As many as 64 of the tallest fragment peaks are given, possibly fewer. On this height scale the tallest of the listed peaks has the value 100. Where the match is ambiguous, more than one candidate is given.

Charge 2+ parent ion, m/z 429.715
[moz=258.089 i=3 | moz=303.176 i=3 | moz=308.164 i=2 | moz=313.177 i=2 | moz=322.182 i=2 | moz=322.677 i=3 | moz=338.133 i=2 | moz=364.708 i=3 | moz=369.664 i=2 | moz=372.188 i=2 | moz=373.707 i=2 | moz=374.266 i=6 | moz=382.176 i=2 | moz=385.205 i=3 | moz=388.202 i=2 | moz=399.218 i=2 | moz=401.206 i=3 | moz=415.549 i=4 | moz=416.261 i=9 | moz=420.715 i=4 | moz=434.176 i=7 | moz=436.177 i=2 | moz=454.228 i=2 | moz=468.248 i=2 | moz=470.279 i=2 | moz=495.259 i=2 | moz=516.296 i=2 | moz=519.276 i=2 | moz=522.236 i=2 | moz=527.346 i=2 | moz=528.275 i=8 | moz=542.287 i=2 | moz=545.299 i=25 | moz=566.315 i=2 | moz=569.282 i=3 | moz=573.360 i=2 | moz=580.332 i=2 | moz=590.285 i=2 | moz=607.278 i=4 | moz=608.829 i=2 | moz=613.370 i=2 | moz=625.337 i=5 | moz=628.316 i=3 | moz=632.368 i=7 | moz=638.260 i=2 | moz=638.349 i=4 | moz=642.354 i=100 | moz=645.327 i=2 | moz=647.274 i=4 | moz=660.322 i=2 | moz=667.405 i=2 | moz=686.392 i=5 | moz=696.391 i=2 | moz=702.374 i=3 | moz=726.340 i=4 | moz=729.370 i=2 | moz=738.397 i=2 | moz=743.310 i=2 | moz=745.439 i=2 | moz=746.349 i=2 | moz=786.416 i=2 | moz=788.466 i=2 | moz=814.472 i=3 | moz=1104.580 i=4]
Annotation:
* 303.176 = y2
* 416.261 = y3
* 420.715 = precursor-H2O(2+)
* 468.248 = int PELQ
* 528.275 = y4-NH3
* 545.299 = y4
* 625.337 = y5-NH3
* 642.354 = y5
Leading candidate: DTPELQR (65%); or DTPEIQR (25%)
Leucine and isoleucine cannot be told apart here.
Measured neutral mass: 857.415 Da

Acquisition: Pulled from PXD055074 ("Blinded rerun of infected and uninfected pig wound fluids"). The sample originates from Sus scrofa domesticus. Experimental condition: material: wound fluid from dressing; time: 24 hours post infection (day 1); extract: endogenous peptides (30 kDa filtrate). The digest was prepared with trypsin. The instrument was timsTOF HT.